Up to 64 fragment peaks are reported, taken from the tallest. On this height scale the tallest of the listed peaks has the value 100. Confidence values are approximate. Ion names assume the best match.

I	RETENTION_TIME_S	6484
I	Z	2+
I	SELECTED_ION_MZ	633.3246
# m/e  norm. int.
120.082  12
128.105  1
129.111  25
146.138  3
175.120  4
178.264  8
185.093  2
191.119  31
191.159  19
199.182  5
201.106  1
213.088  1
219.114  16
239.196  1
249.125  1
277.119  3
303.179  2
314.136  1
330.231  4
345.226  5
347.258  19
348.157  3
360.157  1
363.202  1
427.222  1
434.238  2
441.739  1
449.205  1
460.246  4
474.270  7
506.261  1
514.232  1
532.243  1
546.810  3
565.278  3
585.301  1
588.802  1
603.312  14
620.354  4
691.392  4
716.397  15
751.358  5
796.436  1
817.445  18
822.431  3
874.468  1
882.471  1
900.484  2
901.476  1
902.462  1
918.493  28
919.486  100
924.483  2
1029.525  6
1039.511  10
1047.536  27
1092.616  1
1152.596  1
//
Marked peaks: 120.082 -> immonium F | 175.120 -> y1 | 191.119 -> a2 | 219.114 -> b2 | 249.125 -> int FE-CO | 277.119 -> int FE | 345.226 -> y3 | 348.157 -> b3 | 449.205 -> b4 | 474.270 -> y4 | 532.243 -> b5-H2O | 585.301 -> y5-H2O | 588.802 -> y10-H2O²⁺ | 603.312 -> y5 | 716.397 -> y6 | 817.445 -> y7 | 900.484 -> y8-H2O | 918.493 -> y8 | 1029.525 -> y9-H2O | 1047.536 -> y9
Interpretation: AFETTLEEGLR
Certainty: 0.99
Modifications: none
Chemical formula: C55H88N14O20
Precursor error: +3.7 ppm
Backbone bonds with an ion: 8 of 10
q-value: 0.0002
Precursor neutral mass: 1264.635 Da
Order taken from the database: A1-F2, G9-L10

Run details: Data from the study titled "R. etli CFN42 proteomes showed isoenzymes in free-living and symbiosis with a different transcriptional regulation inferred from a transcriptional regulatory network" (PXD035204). Sample: Rhizobium etli CFN 42. Recorded for this sample: strain: CFN42; material: bacteroids from root nodules; setting: symbiosis with Phaseolus vulgaris; time: 18 days post-inoculation. Peptides were generated by digestion with trypsin. The fragmentation method was HCD, and the measurements were made on LTQ.